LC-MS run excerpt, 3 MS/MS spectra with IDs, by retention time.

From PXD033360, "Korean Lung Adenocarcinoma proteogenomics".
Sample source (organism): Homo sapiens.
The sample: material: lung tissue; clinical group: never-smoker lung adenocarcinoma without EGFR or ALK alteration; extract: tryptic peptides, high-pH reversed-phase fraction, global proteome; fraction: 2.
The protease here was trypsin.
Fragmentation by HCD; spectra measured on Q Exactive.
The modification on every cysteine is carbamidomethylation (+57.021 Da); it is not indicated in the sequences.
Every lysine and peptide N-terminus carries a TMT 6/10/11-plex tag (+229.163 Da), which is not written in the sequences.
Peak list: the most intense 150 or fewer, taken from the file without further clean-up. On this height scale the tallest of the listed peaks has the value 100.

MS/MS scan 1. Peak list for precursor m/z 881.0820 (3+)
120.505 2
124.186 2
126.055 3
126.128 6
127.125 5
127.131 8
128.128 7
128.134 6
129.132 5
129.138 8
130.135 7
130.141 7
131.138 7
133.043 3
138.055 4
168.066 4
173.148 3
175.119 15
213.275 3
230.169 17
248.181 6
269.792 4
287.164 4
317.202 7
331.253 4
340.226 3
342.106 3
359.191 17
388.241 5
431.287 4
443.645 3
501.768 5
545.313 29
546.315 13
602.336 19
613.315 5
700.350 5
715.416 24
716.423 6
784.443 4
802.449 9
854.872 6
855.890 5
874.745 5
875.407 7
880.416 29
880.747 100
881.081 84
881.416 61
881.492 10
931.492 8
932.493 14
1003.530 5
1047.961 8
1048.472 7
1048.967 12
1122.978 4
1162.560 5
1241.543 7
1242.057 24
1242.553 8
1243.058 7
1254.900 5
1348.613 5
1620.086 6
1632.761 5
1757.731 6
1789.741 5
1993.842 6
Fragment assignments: y_1 +R 175.119; y_3 +GR 388.241; y_6++ +AGG 287.164; y_8++ +SG 359.191; y_20++ 854.872; y_24++ 1047.961; b_1 +S 317.202; b_3 +LD 545.313; b_4 +G 602.336; b_5 +L 715.416; b_6 +S 802.449; b_7 +E 931.492; b_9 +AC 1162.560; y_7-NH3 613.315; y_8-NH3 700.350; b_6-H2O 784.443; prec-NH3+++ 874.745; prec+++ 880.416; C(cam) immonium 133.043; tag ion 230.169; reporter 126.128; reporter 127.125; reporter 127.131; reporter 128.128; reporter 128.134; reporter 129.132; reporter 129.138; reporter 130.135; reporter 130.141; reporter 131.138; b_3 iso1 546.315; b_5 iso1 716.423; prec+++ iso1 880.747; prec+++ iso2 881.081; prec+++ iso3 881.416; b_7 iso1 932.493; y_24++ iso1 1048.472; y_24++ iso2 1048.967
Proposed peptide: SLDGLSEACGGAGSSGSAESGAGGGRR isolated at M+2
Match confidence: highly likely

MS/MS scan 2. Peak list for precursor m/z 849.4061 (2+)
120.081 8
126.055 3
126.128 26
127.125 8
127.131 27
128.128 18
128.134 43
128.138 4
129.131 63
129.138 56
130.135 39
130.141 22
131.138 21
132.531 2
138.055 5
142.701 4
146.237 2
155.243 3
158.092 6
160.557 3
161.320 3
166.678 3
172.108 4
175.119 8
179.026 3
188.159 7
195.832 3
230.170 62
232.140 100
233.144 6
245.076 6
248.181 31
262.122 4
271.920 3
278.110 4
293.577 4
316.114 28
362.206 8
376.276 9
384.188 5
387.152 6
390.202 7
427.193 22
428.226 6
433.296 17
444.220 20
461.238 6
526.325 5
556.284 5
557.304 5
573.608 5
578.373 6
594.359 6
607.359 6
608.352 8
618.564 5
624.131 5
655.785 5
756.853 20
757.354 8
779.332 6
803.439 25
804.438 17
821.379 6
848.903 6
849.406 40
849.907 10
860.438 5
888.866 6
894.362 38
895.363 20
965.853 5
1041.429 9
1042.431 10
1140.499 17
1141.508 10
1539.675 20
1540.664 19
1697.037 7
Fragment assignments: y_1 +R 175.119; y_2 +G 232.140; y_4 +PD 444.220; y_5 +L 557.304; y_7 +FV 803.439; b_1 +C 390.202; b_4 +CTQ 779.332; b_5 +D 894.362; b_6 +F 1041.429; b_7 +V 1140.499; y_1-NH3 158.092; y_4-NH3 427.193; a_1 362.206; prec++ 848.903; F immonium 120.081; tag ion 230.170; reporter 126.128; reporter 127.125; reporter 127.131; reporter 128.128; reporter 128.134; reporter 128.138; reporter 129.131; reporter 129.138; reporter 130.135; reporter 130.141; reporter 131.138; y_2 iso1 233.144; y_7 iso1 804.438; prec++ iso1 849.406; prec++ iso2 849.907; b_5 iso1 895.363; b_6 iso1 1042.431; b_7 iso1 1141.508
Proposed peptide: CCTQDFVLPDGR isolated at M+1
Match confidence: almost certain

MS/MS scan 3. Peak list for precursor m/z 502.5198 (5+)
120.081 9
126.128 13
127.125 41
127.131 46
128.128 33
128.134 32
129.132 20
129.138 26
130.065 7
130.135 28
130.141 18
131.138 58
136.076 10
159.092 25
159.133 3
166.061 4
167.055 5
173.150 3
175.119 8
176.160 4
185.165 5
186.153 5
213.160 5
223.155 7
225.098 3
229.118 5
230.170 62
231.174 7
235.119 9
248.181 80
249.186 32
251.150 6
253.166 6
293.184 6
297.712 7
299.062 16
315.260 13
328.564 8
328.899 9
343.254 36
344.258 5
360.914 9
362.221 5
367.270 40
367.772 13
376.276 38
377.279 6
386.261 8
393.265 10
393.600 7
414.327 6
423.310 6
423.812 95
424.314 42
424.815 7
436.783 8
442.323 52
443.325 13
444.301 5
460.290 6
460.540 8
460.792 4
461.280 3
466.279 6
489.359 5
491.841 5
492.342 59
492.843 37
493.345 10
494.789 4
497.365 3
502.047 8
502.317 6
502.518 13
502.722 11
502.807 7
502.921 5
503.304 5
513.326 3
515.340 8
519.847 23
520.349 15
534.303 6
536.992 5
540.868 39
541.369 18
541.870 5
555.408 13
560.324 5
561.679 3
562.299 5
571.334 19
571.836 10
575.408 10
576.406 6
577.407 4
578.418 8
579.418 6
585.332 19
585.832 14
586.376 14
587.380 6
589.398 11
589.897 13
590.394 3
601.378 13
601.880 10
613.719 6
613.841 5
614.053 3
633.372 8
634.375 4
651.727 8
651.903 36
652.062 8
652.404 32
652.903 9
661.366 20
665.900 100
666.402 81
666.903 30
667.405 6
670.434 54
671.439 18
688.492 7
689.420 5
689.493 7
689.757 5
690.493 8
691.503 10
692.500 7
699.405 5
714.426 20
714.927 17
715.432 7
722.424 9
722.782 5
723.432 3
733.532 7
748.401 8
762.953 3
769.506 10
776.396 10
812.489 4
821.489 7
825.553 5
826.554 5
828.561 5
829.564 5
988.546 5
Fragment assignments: y_1 +K 376.276; y_2 +K 733.532; y_2++ 367.270; y_3++ +I 423.812; y_4++ +H 492.342; y_4+++ 328.564; y_5++ +P 540.868; y_5+++ 360.914; y_6++ +P 589.398; y_6+++ 393.265; y_12+++ 651.727; y_13+++ +I 689.420; b_1 +L 343.254; b_2 +V 442.323; b_3 +I 555.408; b_4 +D 670.434; b_5 +V 769.506; b_7++ +IR 519.847; b_8++ +Y 601.378; b_9++ +E 665.900; b_10++ +P 714.426; b_11++ +P 762.953; a_1 315.260; a_2 414.327; prec^5 502.317; int VI-CO 185.165; int VI 213.160; int HI-CO 223.155; int ID 229.118; int PH 235.119; int HI 251.150; int IRYE 562.299; Y immonium 136.076; tag ion 230.170; reporter 126.128; reporter 127.125; reporter 127.131; reporter 128.128; reporter 128.134; reporter 129.132; reporter 129.138; reporter 130.135; reporter 130.141; reporter 131.138; tag ion iso1 231.174; y_4+++ iso1 328.899; b_1 iso1 344.258; y_2++ iso1 367.772; y_1 iso1 377.279; y_6+++ iso1 393.600; y_3++ iso1 424.314; y_3++ iso2 424.815; b_2 iso1 443.325; y_4++ iso1 492.843; y_4++ iso2 493.345; prec^5 iso1 502.518; prec^5 iso2 502.722; prec^5 iso3 502.921; b_7++ iso1 520.349; y_5++ iso1 541.369; y_5++ iso2 541.870; y_6++ iso1 589.897; y_6++ iso2 590.394; b_8++ iso1 601.880; y_12+++ iso1 652.062; b_9++ iso1 666.402; b_9++ iso2 666.903; b_9++ iso3 667.405; b_4 iso1 671.439; y_13+++ iso1 689.757; b_10++ iso1 714.927; b_10++ iso2 715.432
Proposed peptide: LVIDVIRYEPPHIKK isolated at M+1
Match confidence: almost certain